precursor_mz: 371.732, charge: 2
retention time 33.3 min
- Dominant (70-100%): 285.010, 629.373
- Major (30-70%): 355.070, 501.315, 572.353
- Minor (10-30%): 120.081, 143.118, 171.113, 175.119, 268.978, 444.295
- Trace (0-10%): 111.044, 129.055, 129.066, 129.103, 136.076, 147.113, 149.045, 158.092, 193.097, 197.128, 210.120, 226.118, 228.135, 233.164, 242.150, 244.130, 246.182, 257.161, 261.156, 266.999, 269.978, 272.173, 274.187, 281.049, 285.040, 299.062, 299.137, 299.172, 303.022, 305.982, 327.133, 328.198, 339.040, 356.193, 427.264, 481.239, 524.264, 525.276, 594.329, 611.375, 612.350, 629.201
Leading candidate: LGAGGLVR
Probability correct: 99%
Elemental formula: C32H59N11O9
Calculated mass: 741.4497 Da
Bonds covered: 7 of 7
Species: Clostridioides difficile
Matched peaks: int GA = 129.07, a2 = 143.12, y1-17 = 158.09, b2 = 171.11, y1 = 175.12, int GGL = 228.14, b3 = 242.15, y2-17 = 257.16, y2 = 274.19, b4 = 299.17, a5 = 328.20, b5 = 356.19, y4-17 = 427.26, y4 = 444.30, y5 = 501.32, y6 = 572.35, y7-17 = 612.35, y7 = 629.37

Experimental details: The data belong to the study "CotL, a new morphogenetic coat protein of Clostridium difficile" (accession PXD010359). The material is from Clostridioides difficile 630. The digesting enzyme was trypsin. Tandem mass spectra were obtained on Q Exactive HF by means of HCD fragmentation.